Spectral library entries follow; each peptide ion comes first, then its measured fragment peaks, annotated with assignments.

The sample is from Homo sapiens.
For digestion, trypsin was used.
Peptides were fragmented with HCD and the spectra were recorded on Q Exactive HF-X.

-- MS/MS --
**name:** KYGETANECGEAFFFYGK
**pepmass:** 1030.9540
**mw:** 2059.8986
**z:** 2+
147.112, 25 y_1 / 156.673, 5 / 156.868, 6 / 175.118, 9 /
181.097, 7 / 183.149, 12 / 186.123, 10 y_2-H2O / 198.283, 6 /
201.123, 5 / 204.114, 7 / 204.134, 63 y_2 / 211.143, 20 /
213.086, 6 / 225.546, 5 / 225.594, 7 / 241.081, 11 /
259.095, 6 / 267.147, 5 / 282.181, 46 / 291.742, 5 /
295.145, 7 / 300.328, 6 / 300.745, 6 / 316.112, 6 /
329.191, 8 / 342.130, 72 / 343.233, 8 / 352.986, 7 /
353.220, 7 / 360.140, 25 / 367.198, 60 y_3 / 413.167, 96 /
431.177, 54 / 478.227, 7 b_4 / 480.278, 6 / 514.265, 31 y_4 /
528.228, 17 / 575.354, 5 / 593.365, 9 / 594.332, 5 /
626.601, 6 / 626.848, 5 / 627.258, 8 b_12(2+) / 641.306, 11 /
650.305, 7 b_6 / 661.330, 21 y_5 / 674.888, 7 / 675.391, 21 /
692.283, 6 b_13-NH3(2+) / 700.797, 6 b_13(2+) / 701.293, 6 b_13(2+) iso1 / 710.914, 5 /
712.338, 9 / 713.356, 6 / 793.354, 5 / 794.328, 6 /
796.385, 6 / 808.396, 15 y_6 / 815.980, 24 / 869.498, 14 /
874.436, 5 / 877.359, 5 / 879.429, 11 y_7 / 894.414, 9 /
1021.965, 6 parent-H2O(2+) / 1022.443, 14 parent-NH3(2+) / 1035.624, 6 / 1036.415, 6 b_10-NH3 /
1037.403, 6 / 1037.602, 51 / 1039.594, 11 / 1065.487, 6 y_9 /
1111.411, 6 / 1168.517, 11 y_10 / 1253.495, 15 b_12 / 1348.779, 66 /
1349.781, 100 / 1400.557, 20 b_13 / 1409.457, 9 / 1411.603, 10 y_12 /
1419.814, 8 / 1420.838, 11 / 1547.655, 12 b_14 / 1548.624, 10 /
1583.665, 10 y_14 / 1629.931, 11 / 1630.965, 30 / 1694.680, 11 /
1770.716, 10 / 1794.484, 12 / 1794.936, 10 / 1858.770, 7 /
1932.805, 6 y_17
Confidence: firm, 99%